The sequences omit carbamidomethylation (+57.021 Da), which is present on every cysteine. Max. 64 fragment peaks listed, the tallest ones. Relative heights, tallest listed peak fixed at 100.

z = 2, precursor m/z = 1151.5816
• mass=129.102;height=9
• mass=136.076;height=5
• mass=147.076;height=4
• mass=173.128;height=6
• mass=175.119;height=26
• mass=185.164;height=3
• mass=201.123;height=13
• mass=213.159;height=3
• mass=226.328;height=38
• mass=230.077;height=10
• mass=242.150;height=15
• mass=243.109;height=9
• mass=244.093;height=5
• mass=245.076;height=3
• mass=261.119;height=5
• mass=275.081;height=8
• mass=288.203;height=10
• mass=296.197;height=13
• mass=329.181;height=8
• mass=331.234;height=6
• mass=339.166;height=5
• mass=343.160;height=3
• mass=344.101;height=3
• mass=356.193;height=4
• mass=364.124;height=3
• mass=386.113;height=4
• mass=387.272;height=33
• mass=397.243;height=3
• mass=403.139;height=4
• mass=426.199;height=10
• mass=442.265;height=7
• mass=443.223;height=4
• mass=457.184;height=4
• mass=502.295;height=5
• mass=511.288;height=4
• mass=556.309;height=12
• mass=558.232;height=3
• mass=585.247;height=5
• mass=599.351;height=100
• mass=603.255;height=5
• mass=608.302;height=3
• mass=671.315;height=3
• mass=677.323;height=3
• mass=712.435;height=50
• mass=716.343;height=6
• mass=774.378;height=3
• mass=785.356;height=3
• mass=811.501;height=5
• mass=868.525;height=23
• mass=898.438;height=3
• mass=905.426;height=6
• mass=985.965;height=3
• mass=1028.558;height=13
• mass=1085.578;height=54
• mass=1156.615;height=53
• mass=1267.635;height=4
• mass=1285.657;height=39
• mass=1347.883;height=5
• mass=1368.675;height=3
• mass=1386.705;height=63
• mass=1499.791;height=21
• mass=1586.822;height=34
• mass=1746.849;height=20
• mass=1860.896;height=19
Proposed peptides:
1. LSLQNCSLTEAGCGVLPDVLR | high, 99%
Modified residues: only the fixed ones
Elemental formula: C96H164N28O33S2
Matched intensity: 80%
Bonds covered: 18 of 20
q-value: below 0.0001
Order not shown by the fragments: L1-S2, L3-Q4
Assignments:
a2 173.128
y1 175.119
int. VL-CO 185.164
b2 201.123
int. VL 213.159
int. LQ 242.150
int. QN 243.109
int. NC 275.081
y2 288.203
b3-H2O 296.197
int. SLQ 329.181
int. LQN 356.193
y3 387.272
int. QNC 403.139
b4 442.265
int. SLQN 443.223
y4 502.295
b5 556.309
y5 599.351
y6 712.435
b6 716.343
b7-H2O 785.356
y7 811.501
y8 868.525
b8-H2O 898.438
y9 1028.558
y10 1085.578
y11 1156.615
y12 1285.657
y13 1386.705
y14 1499.791
y15 1586.822
y16 1746.849
y17 1860.896

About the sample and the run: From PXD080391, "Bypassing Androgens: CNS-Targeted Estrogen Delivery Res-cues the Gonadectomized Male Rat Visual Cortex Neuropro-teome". Organism of origin: Rattus norvegicus. Visual cortex homogenized in 8 M urea, reduced, alkylated, trypsin digested, C18 cleanup; nanoLC on PepMap Neo C18 with Orbitrap Exploris 480, positive mode, DDA (90 min gradient) and DIA (60 min, variable 8 m/z windows). Experimental condition: strain: Brown Norway; material: visual cortex; treatment: orchiectomy. Proteolytic enzyme: trypsin. The measurements were made on Orbitrap Exploris 480.